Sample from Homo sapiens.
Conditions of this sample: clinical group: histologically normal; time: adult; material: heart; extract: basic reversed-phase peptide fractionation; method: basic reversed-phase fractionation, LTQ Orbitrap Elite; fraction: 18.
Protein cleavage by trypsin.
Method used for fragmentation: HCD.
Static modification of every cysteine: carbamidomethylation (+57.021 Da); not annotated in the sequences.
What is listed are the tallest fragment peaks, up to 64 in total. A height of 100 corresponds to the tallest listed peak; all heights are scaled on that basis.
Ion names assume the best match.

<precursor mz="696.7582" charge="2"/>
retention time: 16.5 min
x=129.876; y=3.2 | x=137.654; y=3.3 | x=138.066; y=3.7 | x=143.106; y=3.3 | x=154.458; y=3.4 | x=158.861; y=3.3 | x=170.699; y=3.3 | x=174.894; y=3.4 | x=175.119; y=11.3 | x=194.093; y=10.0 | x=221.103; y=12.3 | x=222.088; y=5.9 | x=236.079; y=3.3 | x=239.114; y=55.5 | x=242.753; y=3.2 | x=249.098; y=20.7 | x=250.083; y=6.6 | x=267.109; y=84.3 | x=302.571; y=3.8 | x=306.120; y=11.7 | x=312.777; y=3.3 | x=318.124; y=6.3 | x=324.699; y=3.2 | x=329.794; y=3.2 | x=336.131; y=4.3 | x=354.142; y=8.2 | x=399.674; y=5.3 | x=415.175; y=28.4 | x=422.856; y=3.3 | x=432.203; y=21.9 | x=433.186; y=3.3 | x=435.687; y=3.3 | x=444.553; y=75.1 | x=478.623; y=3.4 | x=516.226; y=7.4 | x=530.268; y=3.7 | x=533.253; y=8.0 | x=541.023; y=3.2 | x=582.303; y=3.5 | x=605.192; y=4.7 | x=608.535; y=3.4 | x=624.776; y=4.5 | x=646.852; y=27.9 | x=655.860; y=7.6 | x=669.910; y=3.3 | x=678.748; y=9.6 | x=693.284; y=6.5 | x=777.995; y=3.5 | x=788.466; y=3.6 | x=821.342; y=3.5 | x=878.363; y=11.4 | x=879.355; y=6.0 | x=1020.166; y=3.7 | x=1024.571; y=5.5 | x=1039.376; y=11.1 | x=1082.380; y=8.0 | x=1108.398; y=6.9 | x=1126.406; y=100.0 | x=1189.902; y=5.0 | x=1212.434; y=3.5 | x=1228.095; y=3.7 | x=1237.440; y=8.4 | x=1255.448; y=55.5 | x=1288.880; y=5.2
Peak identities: y1 +R = 175.119, y3 +PC = 432.203, y4 +T = 533.253, y5 +C = 693.284, y7 +GQ[Deamidated] = 879.355, y8 +C = 1039.376, y9 +S = 1126.406, y10 +E = 1255.448, b2 +HE = 267.109, b3 +S = 354.142, y2-NH3 = 318.124, y3-NH3 = 415.175, y4-NH3 = 516.226, y9-H2O = 1108.398, y10-H2O = 1237.440, b2-H2O = 249.098, b3-H2O = 336.131, a2 = 239.114
Call: HESCGQ[Deamidated]CTPCR
Confidence in the match: 0.99
Molecular formula: C51H81N19O21S3 | Error: +0.1 ppm | Bonds covered: 8 of 10 | Protein: NADH dehydrogenase [ubiquinone] flavoprotein 1, mitochondrial (NDUFV1, P49821) | Location: 376-386 | Protein's organism: Homo sapiens | Measured neutral mass: 1391.502 Da